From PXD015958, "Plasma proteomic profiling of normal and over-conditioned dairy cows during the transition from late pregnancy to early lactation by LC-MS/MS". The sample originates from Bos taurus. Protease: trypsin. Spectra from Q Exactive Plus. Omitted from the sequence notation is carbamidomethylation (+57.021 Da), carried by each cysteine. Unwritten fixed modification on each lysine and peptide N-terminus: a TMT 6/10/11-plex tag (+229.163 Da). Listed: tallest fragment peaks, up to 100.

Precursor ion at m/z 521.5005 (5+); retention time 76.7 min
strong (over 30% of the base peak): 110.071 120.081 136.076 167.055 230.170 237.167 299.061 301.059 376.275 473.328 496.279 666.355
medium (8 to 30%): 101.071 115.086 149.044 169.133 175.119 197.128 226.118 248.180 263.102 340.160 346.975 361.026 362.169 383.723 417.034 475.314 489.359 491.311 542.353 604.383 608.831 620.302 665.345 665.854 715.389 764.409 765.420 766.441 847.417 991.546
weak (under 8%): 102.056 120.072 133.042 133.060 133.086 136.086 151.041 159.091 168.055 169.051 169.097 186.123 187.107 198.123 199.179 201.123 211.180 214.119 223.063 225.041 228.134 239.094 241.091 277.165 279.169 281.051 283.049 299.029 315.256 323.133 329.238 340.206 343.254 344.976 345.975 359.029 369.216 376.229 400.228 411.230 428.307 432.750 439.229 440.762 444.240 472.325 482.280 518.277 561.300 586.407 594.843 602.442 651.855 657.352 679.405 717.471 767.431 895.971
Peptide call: VVNHSPQPQNVVFDVQIPK - confident
Modified residues: only the fixed ones
Chemical formula: C113[13C]8H193N29[15N]2O32
Monoisotopic mass: 2602.4637 Da
Cleavages seen: 13 of 18
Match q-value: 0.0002
Species: Bos taurus
Matched peaks: [(101.071, "imm(Q)"), (110.071, "imm(H)"), (120.081, "imm(F)"), (230.170, "intact tag"), (237.167, "y_2++"), (329.238, "b_1+"), (340.160, "internal-PQN"), (340.206, "b_4++"), (362.169, "internal-VFD"), (376.275, "y_1+"), (383.723, "b_5++"), (428.307, "b_2+"), (439.229, "internal-PQNV"), (473.328, "y_2+"), (496.279, "b_7++"), (542.353, "b_3+"), (586.407, "y_3+"), (608.831, "b_9++"), (665.854, "b_10++"), (666.355, "b_10++ isotope"), (679.405, "b_4+"), (715.389, "b_11++"), (766.441, "b_5+"), (895.971, "b_14++"), (991.546, "b_7+")]